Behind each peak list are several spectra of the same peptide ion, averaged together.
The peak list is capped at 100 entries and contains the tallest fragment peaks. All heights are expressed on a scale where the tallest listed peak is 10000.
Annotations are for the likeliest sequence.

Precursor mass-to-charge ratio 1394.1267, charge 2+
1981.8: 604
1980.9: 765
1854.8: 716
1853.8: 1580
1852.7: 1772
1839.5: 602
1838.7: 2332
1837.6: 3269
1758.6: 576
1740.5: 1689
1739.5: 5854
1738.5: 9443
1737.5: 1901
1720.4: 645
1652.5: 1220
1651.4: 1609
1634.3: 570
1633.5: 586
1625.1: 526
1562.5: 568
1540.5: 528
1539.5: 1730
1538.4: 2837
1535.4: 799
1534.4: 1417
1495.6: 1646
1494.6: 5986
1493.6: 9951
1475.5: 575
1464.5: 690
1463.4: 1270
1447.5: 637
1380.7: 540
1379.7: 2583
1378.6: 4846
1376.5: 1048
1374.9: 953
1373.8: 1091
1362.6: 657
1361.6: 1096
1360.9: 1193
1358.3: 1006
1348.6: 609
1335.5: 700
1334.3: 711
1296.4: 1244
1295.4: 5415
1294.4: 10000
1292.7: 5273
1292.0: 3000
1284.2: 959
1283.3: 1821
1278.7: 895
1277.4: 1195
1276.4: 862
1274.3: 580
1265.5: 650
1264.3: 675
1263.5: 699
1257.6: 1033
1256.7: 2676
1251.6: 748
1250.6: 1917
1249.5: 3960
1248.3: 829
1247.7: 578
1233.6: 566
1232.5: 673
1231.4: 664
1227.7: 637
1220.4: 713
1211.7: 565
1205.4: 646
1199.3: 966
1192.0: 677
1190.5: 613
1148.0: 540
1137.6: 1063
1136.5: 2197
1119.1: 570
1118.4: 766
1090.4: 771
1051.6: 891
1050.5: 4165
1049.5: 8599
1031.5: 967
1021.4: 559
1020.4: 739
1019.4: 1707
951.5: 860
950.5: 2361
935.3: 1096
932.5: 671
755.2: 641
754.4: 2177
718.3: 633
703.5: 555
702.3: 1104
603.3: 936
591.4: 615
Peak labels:
754.4  b6
932.5  b8-H2O
935.3  y7
950.5  b8
951.5  b8 isotope
1031.5  b9-H2O
1049.5  b9
1050.5  b9 isotope
1118.4  b10-H2O
1136.5  b10
1137.6  b10 isotope
1220.4  y20++
1231.4  b11-H2O
1232.5  b11-NH3
1233.6  b11-NH3 isotope
1249.5  b11
1250.6  b11 isotope
1256.7  b21++
1276.4  y10-H2O
1277.4  y10-NH3 or y21++
1292.0  b22++
1294.4  y10
1295.4  y10 isotope
1361.6  b12-NH3
1362.6  b12-NH3 isotope
1378.6  b12
1379.7  b12 isotope
1475.5  b13-H2O
1493.6  b13
1494.6  b13 isotope
1538.4  y12
1539.5  y12 isotope
1633.5  y13-H2O
1634.3  y13-H2O isotope
1651.4  y13
1652.5  y13 isotope
1720.4  y14-H2O
1737.5  b15
1738.5  y14
1739.5  y14 isotope
1837.6  y15
1838.7  y15 isotope
1852.7  b16
1853.8  b16 isotope
1980.9  b17
1981.8  b17 isotope
Match: SFIKDYPVVSIEDPFDQDDWDAW
Probability correct: 0.99
Modified residues: none; Source protein: Alpha-enolase (Eno1, P04764); Residues: 282-304; Species: Rattus norvegicus; Residues whose order the peaks leave open: S1-I3, K4-Y6, P7-V8, P14-F15, D18-D21

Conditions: The specimen is from Rattus norvegicus. MS/MS fragmentation: CID. Fragment tolerance: 0.5 m/z.